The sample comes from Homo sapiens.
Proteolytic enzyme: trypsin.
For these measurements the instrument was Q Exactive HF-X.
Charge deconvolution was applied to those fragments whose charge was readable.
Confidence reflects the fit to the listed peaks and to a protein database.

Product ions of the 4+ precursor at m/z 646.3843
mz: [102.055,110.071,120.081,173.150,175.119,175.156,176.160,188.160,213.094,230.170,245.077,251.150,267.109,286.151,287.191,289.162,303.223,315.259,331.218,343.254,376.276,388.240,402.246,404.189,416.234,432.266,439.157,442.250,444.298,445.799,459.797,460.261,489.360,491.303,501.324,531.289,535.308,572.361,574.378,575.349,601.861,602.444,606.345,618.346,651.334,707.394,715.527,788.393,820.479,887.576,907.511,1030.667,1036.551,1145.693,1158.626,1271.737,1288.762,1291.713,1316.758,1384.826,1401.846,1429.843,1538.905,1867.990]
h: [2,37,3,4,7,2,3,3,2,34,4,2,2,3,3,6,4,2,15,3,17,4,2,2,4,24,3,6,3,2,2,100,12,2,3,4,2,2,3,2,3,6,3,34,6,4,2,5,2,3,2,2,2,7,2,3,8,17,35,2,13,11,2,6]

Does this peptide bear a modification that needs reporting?
Yes, modified as follows: a TMT 6/10/11-plex tag on the N-terminus, a TMT 6/10/11-plex tag on K6 and a TMT 6/10/11-plex tag on K18.

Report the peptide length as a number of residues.
Residues: 18.

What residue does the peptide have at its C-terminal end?
Residue: lysine (K).

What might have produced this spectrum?
[+229.1629]-TGLATK[+229.1629]DGNLHEGDIILK[+229.1629] (99%)

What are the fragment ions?
102.055 → E immonium
110.071 → H immonium
230.170 → intact tag
303.223 → a1
331.218 → b1
376.276 → y1
388.240 → b2
439.157 → internal-HEGD
489.360 → y2
501.324 → b3
572.361 → b4
601.861 → b8 2+
602.444 → y3
715.527 → y4
887.576 → y6
1030.667 → b6
1145.693 → b7
1288.762 → a9
1316.758 → b9
1401.846 → a10
1429.843 → b10
1867.990 → b14